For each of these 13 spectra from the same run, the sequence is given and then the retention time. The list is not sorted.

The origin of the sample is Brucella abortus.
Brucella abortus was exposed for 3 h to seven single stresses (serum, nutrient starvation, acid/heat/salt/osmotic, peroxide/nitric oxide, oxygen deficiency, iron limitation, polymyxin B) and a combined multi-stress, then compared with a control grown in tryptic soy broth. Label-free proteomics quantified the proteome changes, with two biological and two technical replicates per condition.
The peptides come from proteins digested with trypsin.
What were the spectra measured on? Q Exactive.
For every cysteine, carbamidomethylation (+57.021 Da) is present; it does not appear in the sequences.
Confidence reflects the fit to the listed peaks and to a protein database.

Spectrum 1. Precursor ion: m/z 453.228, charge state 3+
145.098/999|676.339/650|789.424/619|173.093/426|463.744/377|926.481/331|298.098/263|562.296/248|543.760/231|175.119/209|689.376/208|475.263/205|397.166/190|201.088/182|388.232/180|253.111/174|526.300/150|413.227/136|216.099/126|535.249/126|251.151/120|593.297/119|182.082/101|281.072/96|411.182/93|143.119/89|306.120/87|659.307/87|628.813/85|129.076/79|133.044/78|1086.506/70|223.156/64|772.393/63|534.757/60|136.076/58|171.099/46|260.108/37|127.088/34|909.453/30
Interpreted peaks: 175.119 y1 +R | 388.232 y4 +GGV | 475.263 y5 +S | 562.296 y6 +S | 676.339 y7 +N | 789.424 y8 +L | 926.481 y9 +H | 463.744 y9^2 | 1086.506 y10 +C | 543.760 y10^2 | 593.297 y11^2 +V | 628.813 y12^2 +A | 173.093 b2 +TA | 659.307 y7-NH3 | 772.393 y8-NH3 | 909.453 y9-NH3 | 534.757 y10-H2O^2 | 535.249 y10-NH3^2 | 145.098 a2 | 223.156 internal HL-CO | 251.151 internal HL | 260.108 internal VC | 298.098 internal CH | 397.166 internal VCH | 411.182 internal CHL | 133.044 immonium C(cam)
First choice: TAVCHLNSSGGVR - 99%
Eluted at 17.6 min

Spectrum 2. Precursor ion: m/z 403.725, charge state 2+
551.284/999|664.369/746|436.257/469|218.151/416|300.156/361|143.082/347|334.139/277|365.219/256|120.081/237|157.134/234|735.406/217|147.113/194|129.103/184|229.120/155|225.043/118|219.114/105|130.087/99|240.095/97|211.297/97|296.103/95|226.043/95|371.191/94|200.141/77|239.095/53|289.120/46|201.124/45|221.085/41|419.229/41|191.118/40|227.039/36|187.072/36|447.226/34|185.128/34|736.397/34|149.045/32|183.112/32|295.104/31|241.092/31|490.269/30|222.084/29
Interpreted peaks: 147.113 y1 +K | 218.151 y2 +A | 365.219 y3 +F | 436.257 y4 +A | 551.284 y5 +D | 664.369 y6 +I | 735.406 y7 +A | 143.082 b2 +AA | 371.191 b4 +ID | 129.103 y1-H2O | 130.087 y1-NH3 | 200.141 y2-H2O | 201.124 y2-NH3 | 419.229 y4-NH3 | 157.134 internal AI-CO | 185.128 internal AI | 187.072 internal DA | 191.118 internal AF-CO | 219.114 internal AF | 229.120 internal ID | 300.156 internal AID | 334.139 internal DAF | 447.226 internal IDAF | 120.081 immonium F
First choice: AAIDAFAK - 99%
Eluted at 34.9 min

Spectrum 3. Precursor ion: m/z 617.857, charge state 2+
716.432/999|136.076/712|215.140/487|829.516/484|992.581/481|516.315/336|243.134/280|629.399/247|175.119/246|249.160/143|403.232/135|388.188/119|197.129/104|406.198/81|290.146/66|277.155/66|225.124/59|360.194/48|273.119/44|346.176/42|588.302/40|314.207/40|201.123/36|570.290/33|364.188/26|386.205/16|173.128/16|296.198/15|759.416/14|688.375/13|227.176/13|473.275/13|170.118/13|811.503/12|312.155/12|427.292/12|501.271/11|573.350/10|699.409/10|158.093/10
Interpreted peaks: 175.119 y1 +R | 290.146 y2 +D | 403.232 y3 +I | 516.315 y4 +L | 629.399 y5 +I | 716.432 y6 +S | 829.516 y7 +L | 992.581 y8 +Y | 243.134 b2 +EL | 406.198 b3 +Y | 158.093 y1-NH3 | 273.119 y2-NH3 | 386.205 y3-NH3 | 699.409 y6-NH3 | 811.503 y7-H2O | 225.124 b2-H2O | 388.188 b3-H2O | 501.271 b4-H2O | 588.302 b5-H2O | 215.140 a2 | 173.128 internal LS-CO | 201.123 internal LS | 227.176 internal IL | 249.160 internal LY-CO | 277.155 internal LY | 296.198 internal LSI-H2O | 314.207 internal LSI | 346.176 internal YLS-H2O | 364.188 internal YLS | 427.292 internal LSIL | 136.076 immonium Y
First choice: ELYLSILIDR - 99%
Eluted at 71.1 min

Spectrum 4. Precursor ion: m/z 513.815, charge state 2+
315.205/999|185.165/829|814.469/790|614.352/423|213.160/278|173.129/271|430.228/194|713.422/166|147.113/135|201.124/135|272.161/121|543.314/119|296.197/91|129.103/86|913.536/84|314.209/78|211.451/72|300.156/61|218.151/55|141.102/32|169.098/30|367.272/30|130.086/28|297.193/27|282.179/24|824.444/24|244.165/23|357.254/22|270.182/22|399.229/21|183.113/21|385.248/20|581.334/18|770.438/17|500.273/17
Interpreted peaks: 147.113 y1 +K | 218.151 y2 +A | 315.205 y3 +P | 430.228 y4 +D | 543.314 y5 +I | 272.161 y5^2 | 614.352 y6 +A | 713.422 y7 +V | 814.469 y8 +T | 913.536 y9 +V | 213.160 b2 +IV | 314.209 b3 +T | 129.103 y1-H2O | 130.086 y1-NH3 | 201.124 y2-NH3 | 297.193 y3-H2O | 399.229 y8-NH3^2 | 296.197 b3-H2O | 185.165 a2 | 141.102 internal PA-CO | 169.098 internal PA | 300.156 internal AID | 385.248 internal TVAI
First choice: IVTVAIDPAK - 99%
Eluted at 40.7 min

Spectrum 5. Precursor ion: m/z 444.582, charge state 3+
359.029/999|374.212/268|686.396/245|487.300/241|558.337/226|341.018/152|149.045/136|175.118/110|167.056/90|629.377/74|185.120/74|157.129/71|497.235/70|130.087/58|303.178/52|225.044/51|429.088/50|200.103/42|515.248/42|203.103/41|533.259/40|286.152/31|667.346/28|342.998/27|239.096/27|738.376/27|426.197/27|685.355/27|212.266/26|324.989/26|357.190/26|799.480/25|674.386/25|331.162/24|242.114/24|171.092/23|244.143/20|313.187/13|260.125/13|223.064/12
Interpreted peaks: 175.118 y1 +R | 303.178 y2 +Q | 374.212 y3 +A | 487.300 y4 +L | 558.337 y5 +A | 629.377 y6 +A | 686.396 y7 +G | 799.480 y8 +L | 203.103 b2 +TT | 533.259 b6 | 286.152 y2-NH3 | 357.190 y3-NH3 | 515.248 b6-H2O | 685.355 b8-H2O | 200.103 internal AQ | 242.114 internal STA-H2O | 260.125 internal STA | 313.187 internal LAQ | 331.162 internal STAA
First choice: TTSTAALGAALAQR - 99%
Eluted at 44.1 min

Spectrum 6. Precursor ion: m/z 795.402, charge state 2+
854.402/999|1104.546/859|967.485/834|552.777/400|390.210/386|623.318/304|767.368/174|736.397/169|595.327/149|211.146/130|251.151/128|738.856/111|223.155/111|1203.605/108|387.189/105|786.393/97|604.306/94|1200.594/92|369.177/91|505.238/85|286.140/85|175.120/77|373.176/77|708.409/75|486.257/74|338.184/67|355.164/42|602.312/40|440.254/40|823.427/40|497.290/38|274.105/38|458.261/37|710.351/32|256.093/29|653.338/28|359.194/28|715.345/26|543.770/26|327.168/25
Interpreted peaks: 175.120 y1 +R | 390.210 y3 +QS | 505.238 y4 +D | 604.306 y5 +V | 767.368 y6 +Y | 854.402 y7 +S | 967.485 y8 +L | 1104.546 y9 +H | 552.777 y9^2 | 1203.605 y10 +V | 602.312 y10^2 | 710.351 y12^2 +DT | 738.856 y13^2 +G | 286.140 b3 +IGD | 387.189 b4 +T | 486.257 b5 +V | 623.318 b6 +H | 736.397 b7 +L | 823.427 b8 +S | 1200.594 b11 +YVD | 543.770 y9-H2O^2 | 369.177 b4-H2O | 359.194 a4 | 458.261 a5 | 708.409 a7 | 786.393 precursor-H2O^2 | 223.155 internal HL-CO | 251.151 internal HL | 256.093 internal GDT-H2O | 274.105 internal GDT | 338.184 internal TVH | 373.176 internal GDTV
First choice: IGDTVHLSYVDQSR - 99%
Eluted at 39.3 min

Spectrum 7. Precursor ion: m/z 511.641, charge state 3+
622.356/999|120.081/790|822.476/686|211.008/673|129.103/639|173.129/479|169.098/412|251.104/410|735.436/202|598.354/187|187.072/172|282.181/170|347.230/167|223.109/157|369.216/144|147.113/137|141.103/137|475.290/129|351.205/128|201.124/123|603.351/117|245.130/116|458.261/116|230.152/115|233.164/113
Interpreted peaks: 147.113 y1 +K | 347.230 y3 +SL | 475.290 y4 +Q | 622.356 y5 +F | 735.436 y6 +L | 822.476 y7 +S | 230.152 b2 +TK | 598.354 b6 | 129.103 y1-H2O | 458.261 y4-NH3 | 141.103 internal PA-CO | 169.098 internal PA | 173.129 internal LS-CO | 201.124 internal LS | 282.181 internal PAL | 369.216 internal PALS | 120.081 immonium F
First choice: TKPALSLSLFQSLK - 99%
Eluted at 62.7 min

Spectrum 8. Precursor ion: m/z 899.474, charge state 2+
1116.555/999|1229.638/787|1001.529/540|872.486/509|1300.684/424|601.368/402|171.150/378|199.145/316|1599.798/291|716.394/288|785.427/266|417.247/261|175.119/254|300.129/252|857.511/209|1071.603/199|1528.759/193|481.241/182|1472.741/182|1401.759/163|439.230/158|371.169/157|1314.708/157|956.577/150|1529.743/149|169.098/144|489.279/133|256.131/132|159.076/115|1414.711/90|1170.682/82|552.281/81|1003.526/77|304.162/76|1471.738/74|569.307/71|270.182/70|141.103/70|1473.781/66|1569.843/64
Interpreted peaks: 175.119 y1 +R | 304.162 y2 +E | 417.247 y3 +L | 601.368 y5 +AI | 716.394 y6 +D | 872.486 y8 +GV | 1001.529 y9 +E | 1116.555 y10 +D | 1229.638 y11 +L | 1300.684 y12 +A | 1414.711 y13 +N | 1471.738 y14 +G | 1528.759 y15 +G | 1599.798 y16 +A | 199.145 b2 +VV | 270.182 b3 +A | 569.307 b7 | 481.241 b6-NH3 | 552.281 b7-NH3 | 171.150 a2 | 300.129 internal AGGN
First choice: VVAGGNALDEGVDAILER - 99%
Likely interfering peptide: SAAPASGSVDVGAILDAAVK, charge 2, m/z 899.98; its peaks: 159.076 b2 | 857.511 y9 | 956.577 y10 | 1071.603 y11 | 1170.682 y12 | 1401.759 y15 | 1569.843 y17
Eluted at 67.0 min

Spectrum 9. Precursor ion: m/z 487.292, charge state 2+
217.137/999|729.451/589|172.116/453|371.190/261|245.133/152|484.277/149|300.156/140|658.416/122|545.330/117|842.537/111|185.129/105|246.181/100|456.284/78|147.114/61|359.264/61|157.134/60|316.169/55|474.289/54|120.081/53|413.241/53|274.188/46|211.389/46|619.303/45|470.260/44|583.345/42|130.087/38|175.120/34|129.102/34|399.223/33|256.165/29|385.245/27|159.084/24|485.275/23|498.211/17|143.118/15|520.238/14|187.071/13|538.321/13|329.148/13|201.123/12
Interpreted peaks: 147.114 y1 +K | 246.181 y2 +V | 359.264 y3 +I | 474.289 y4 +D | 545.330 y5 +A | 658.416 y6 +L | 729.451 y7 +A | 842.537 y8 +I | 245.133 b2 +MI | 316.169 b3 +A | 129.102 y1-H2O | 130.087 y1-NH3 | 456.284 y4-H2O | 217.137 a2 | 157.134 internal IA-CO | 185.129 internal IA | 187.071 internal AD | 256.165 internal ALA | 300.156 internal LAD | 371.190 internal ALAD | 399.223 internal ADIV | 413.241 internal LADI
First choice: MIALADIVK - 99%
Eluted at 59.4 min

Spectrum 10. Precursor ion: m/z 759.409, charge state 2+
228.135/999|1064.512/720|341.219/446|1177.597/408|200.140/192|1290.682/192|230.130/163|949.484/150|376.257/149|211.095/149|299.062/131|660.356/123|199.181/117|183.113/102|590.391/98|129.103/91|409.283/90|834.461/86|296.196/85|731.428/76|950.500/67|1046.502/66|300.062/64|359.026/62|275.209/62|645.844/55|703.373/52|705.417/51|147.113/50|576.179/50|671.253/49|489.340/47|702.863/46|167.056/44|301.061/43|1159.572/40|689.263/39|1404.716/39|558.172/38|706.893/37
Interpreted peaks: 147.113 y1 +K | 275.209 y2 +K | 376.257 y3 +T | 489.340 y4 +I | 590.391 y5 +T | 705.417 y6 +D | 834.461 y7 +E | 949.484 y8 +D | 1064.512 y9 +D | 1177.597 y10 +I | 1290.682 y11 +L | 645.844 y11^2 | 1404.716 y12 +N | 702.863 y12^2 | 228.135 b2 +IN | 341.219 b3 +L | 129.103 y1-H2O | 1046.502 y9-H2O | 200.140 a2
First choice: INLIDDEDTITKK - 99%
Eluted at 42.7 min

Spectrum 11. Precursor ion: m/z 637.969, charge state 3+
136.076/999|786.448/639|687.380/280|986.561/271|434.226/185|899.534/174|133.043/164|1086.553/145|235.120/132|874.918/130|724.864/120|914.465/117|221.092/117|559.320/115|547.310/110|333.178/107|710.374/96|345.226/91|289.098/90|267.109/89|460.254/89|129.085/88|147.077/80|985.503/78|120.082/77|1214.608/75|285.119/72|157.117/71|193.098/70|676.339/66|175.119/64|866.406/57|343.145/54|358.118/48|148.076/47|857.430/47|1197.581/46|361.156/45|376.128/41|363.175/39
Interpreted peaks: 333.178 y3 +GEK | 434.226 y4 +T | 547.310 y5 +L | 710.374 y6 +Y | 914.465 y8 +GF | 985.503 y9 +A | 1086.553 y10 +T | 1214.608 y11 +Q | 676.339 y12^2 +H | 724.864 y13^2 +P | 874.918 y16^2 +GEN | 221.092 b2 +YG | 1197.581 y11-NH3 | 866.406 y16-NH3^2 | 193.098 a2 | 235.120 internal PH | 120.082 immonium F | 136.076 immonium Y
First choice: YGENPHQTAGFYLTGEK - 99%
Eluted at 41.2 min

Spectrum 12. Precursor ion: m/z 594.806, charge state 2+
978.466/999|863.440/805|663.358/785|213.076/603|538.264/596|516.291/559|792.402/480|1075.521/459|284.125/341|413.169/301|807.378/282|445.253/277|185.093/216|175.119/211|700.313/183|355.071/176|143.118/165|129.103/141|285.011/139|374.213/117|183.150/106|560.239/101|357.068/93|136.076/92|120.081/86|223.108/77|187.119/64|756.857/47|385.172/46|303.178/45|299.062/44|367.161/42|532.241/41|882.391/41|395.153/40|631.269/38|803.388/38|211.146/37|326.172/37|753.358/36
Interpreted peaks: 175.119 y1 +R | 303.178 y3 +GA | 374.213 y4 +A | 445.253 y5 +A | 516.291 y6 +A | 663.358 y7 +F | 792.402 y8 +E | 863.440 y9 +A | 978.466 y10 +D | 1075.521 y11 +P | 538.264 y11^2 | 211.146 b2 +IP | 326.172 b3 +D | 183.150 a2 | 284.125 internal PDA | 413.169 internal PDAE | 560.239 internal PDAEF | 631.269 internal PDAEFA | 120.081 immonium F
First choice: IPDAEFAAAGAR - 99%
Eluted at 39.9 min

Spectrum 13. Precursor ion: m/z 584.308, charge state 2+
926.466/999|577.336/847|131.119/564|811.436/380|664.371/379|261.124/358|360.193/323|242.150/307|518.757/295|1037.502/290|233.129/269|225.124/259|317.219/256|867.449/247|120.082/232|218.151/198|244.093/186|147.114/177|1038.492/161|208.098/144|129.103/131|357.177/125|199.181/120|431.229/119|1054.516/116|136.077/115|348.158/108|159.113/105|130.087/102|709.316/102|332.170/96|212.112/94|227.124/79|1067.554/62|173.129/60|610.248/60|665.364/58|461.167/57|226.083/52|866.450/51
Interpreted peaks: 147.114 y1 +K | 218.151 y2 +A | 317.219 y3 +V | 577.336 y5 +PY | 664.371 y6 +S | 811.436 y7 +F | 926.466 y8 +D | 1054.516 y9 +Q | 242.150 b2 +IQ | 357.177 b3 +D | 129.103 y1-H2O | 130.087 y1-NH3 | 1037.502 y9-NH3 | 518.757 y9-H2O^2 | 225.124 b2-NH3 | 233.129 internal PY-CO | 244.093 internal QD | 261.124 internal PY | 348.158 internal SPY | 360.193 internal PYV | 431.229 internal PYVA | 120.082 immonium F | 136.077 immonium Y
First choice: IQDFSPYVAK - 99%
Eluted at 42.1 min